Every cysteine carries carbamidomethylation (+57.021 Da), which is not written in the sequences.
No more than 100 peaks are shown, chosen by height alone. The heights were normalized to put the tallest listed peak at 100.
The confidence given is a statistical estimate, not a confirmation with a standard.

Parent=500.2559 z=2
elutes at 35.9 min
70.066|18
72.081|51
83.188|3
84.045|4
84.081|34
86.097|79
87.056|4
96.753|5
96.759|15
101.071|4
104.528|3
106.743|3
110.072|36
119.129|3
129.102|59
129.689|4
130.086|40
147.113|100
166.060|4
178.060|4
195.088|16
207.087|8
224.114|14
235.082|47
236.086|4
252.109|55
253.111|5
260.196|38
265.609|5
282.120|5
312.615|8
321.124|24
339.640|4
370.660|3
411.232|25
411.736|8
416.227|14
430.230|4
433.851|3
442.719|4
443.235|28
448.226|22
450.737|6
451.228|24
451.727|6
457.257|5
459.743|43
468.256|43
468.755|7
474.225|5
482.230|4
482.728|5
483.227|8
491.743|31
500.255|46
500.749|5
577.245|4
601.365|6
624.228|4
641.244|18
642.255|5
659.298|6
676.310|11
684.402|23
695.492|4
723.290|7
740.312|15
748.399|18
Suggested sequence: NHM[+15.9949]NQVIK, very high
Modified residues: oxidation on M3
Chemical formula: C41H70N14O13S
Precursor error: +0.5 ppm
Share of listed intensity explained: 76%
Neutral mass: 998.497 Da
Fragment ions: 72.081 (Imm-V), 84.045 (Imm-Q-NH3), 84.081 (Imm-K-NH3), 86.097 (Imm-L/I), 87.056 (a1+), 101.071 (Imm-Q), 110.072 (Imm-H), 129.102 (y1-H2O+), 130.086 (y1-NH3+), 147.113 (y1+), 224.114 (a2+), 235.082 (b2-NH3+), 236.086 (b2-NH3+ isotope), 252.109 (b2+), 253.111 (b2+ isotope), 260.196 (y2+), 312.615 (b5-NH3++), 321.124 (b5++), 370.660 (b6++), 411.232 (y7-CH4SO++), 411.736 (y7-CH4SO++ isotope), 443.235 (y7++), 468.256 (prec-CH4SO++), 468.755 (prec-CH4SO++ isotope), 491.743 (prec-NH3++), 500.255 (prec++), 577.245 (b5-CH4SO+), 601.365 (y5+), 641.244 (b5+), 676.310 (b6-CH4SO+), 684.402 (y6-CH4SO+), 723.290 (b6-NH3+), 740.312 (b6+), 748.399 (y6+)

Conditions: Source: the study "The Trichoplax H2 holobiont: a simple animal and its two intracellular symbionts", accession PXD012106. Source organism: Trichoplax sp. H2. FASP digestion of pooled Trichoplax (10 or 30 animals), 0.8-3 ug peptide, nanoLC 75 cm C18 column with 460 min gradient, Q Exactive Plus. Sample details: material: whole animals. Protein cleavage by trypsin. Precursor fragmentation: HCD.